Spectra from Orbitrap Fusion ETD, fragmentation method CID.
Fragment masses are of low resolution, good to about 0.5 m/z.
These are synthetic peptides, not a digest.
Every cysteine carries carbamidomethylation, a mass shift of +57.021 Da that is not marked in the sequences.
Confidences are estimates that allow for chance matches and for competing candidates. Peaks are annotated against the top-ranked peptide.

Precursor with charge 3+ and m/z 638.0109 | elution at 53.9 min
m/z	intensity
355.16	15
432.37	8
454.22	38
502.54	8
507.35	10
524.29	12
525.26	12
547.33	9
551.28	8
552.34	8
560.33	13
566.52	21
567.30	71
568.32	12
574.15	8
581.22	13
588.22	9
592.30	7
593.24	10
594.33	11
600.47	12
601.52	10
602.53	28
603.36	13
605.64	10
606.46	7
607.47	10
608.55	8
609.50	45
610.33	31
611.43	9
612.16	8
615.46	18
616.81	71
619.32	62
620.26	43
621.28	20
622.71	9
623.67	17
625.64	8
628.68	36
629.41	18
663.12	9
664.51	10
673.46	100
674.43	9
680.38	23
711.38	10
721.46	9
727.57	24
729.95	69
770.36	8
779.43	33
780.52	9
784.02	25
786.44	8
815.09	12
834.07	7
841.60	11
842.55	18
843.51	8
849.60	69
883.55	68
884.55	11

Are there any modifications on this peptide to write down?
None.

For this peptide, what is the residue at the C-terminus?
Q = glutamine.

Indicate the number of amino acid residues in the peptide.
Residue count: 16.

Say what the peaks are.
355.16: y3; 454.22: y4; 567.30: y5; 680.38: y6; 663.12: y11^2+; 727.57: y12^2+; 784.02: y13^2+; 849.60: y14^2+; 588.22: b5; 616.81: b10^2+; 673.46: b11^2+; 729.95: b12^2+; 779.43: b13^2+; 815.09: b14^2+; 883.55: b15^2+; 551.28: b9-H2O^2+; 770.36: b13-H2O^2+; 568.32: y5 isotope

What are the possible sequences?
DVMLENFRNLLLVAHQ (confidence 99%)

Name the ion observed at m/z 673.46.
m/z 673.46 = b11^2+; the first 11 residues (DVMLENFRNLL), charge 2+.

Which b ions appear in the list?
b5, b10, b11, b12, b13, b14 and b15.